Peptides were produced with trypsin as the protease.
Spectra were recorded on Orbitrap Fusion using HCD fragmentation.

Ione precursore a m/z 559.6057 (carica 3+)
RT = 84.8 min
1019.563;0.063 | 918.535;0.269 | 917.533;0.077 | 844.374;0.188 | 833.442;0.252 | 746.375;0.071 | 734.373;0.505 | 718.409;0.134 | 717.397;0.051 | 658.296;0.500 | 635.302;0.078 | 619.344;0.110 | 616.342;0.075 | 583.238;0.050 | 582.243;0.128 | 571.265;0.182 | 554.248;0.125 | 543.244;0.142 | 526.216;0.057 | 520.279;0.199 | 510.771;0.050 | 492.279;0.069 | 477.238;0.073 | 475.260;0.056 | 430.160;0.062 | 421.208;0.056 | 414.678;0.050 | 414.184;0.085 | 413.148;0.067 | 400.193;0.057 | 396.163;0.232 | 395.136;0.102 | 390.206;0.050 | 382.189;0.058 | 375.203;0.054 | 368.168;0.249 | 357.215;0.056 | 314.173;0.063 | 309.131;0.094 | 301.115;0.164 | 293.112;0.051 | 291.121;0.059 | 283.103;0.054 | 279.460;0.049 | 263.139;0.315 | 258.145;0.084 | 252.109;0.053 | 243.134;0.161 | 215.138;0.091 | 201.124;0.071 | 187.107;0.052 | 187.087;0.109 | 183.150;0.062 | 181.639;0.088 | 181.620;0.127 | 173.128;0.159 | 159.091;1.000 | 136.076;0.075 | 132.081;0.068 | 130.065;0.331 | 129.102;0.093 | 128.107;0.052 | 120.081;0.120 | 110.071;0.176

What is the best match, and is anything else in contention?
- KEYVVDVWSGNHPF (prob. 99%)

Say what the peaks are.
110.071 Imm-H | 120.081 Imm-F | 136.076 Imm-Y | 159.091 Imm-W | 252.109 NH internal | 258.145 b2 | 263.139 y2 | 293.112 EY internal | 309.131 GNH internal | 314.173 VVD internal | 382.189 y3-H2O | 396.163 SGNH internal | 400.193 y3 | 421.208 b3 | 492.279 a4 | 520.279 b4 | 571.265 y5 | 619.344 b5 | 658.296 y6 | 734.373 b6 | 833.442 b7 | 844.374 y7